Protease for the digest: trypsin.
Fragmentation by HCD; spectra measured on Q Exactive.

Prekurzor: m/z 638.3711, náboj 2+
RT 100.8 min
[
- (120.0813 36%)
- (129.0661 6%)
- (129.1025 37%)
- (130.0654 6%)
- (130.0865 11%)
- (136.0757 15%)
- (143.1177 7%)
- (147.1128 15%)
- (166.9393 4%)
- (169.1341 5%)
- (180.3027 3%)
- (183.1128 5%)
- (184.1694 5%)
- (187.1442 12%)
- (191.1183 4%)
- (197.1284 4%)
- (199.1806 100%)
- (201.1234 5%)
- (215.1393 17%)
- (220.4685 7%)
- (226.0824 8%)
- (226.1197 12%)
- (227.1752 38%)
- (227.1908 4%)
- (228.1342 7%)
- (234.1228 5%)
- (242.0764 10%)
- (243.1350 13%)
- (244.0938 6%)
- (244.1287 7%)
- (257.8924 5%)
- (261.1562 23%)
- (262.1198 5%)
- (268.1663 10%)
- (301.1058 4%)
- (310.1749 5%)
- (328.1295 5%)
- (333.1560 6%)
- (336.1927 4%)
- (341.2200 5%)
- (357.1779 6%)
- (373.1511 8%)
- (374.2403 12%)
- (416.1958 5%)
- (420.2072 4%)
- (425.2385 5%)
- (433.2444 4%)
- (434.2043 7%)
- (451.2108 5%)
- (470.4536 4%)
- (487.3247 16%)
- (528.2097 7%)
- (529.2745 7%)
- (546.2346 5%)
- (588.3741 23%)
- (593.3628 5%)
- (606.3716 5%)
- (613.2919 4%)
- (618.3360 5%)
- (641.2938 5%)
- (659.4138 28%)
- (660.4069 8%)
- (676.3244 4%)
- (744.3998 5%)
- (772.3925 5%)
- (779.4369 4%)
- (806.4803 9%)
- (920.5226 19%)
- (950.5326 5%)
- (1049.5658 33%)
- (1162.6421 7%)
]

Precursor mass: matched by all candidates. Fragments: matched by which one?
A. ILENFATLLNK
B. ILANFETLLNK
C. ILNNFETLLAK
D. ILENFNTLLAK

Option A: ILENFATLLNK. How many b and y ions match? 11 for A, 8 for B, 5 for C and 7 for D.

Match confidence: 99%
Interpreted peaks: [(120.0813, "immonium F"), (129.1025, "y1-H2O"), (130.0865, "y1-NH3"), (147.1128, "y1"), (187.1442, "int TL-CO"), (197.1284, "int TL-H2O"), (199.1806, "a2"), (215.1393, "int TL"), (226.0824, "int EN-H2O"), (227.1752, "b2"), (228.1342, "int LN"), (234.1228, "int NF-CO"), (243.1350, "int LE"), (244.0938, "int EN"), (244.1287, "y2-NH3"), (261.1562, "y2"), (262.1198, "int NF"), (333.1560, "int NFA"), (341.2200, "int LLN"), (357.1779, "int LEN"), (374.2403, "y3"), (433.2444, "int FATL"), (434.2043, "int NFAT"), (487.3247, "y4"), (588.3741, "y5"), (659.4138, "y6"), (772.3925, "b7-NH3"), (806.4803, "y7"), (920.5226, "y8"), (1049.5658, "y9"), (1162.6421, "y10")]